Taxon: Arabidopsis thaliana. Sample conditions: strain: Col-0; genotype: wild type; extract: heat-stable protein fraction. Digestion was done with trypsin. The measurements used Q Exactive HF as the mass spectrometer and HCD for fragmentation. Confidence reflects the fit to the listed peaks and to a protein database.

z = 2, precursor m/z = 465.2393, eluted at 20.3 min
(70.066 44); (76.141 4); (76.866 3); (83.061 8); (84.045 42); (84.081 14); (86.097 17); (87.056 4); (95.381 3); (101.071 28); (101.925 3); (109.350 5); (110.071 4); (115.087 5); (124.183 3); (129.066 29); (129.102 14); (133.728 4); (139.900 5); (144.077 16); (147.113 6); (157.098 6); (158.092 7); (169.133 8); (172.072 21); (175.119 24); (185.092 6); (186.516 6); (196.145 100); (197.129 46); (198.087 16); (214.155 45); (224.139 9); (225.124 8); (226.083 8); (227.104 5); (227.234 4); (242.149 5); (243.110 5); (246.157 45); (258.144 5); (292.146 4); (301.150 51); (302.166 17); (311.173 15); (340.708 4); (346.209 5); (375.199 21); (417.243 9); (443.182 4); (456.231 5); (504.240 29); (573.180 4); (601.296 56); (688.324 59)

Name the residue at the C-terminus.
The residue is arginine (R).

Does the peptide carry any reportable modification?
The answer is no.

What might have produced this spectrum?
  QISPEEAR - 0.99

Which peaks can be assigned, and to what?
imm P 70.066
imm E-H2O 84.045
imm L/I 86.097
a1 101.071
internal SP-CO 157.098
y1-NH3 158.092
y1 175.119
internal SP 185.092
a2 214.155
b2-H2O 224.139
b2-NH3 225.124
internal PE 227.104
b2 242.149
y2 246.157
y5-H2O^2 292.146
y5^2 301.150
b3-H2O 311.173
y3 375.199
prec-H2O^2 456.231
y4 504.240
y5 601.296
y6 688.324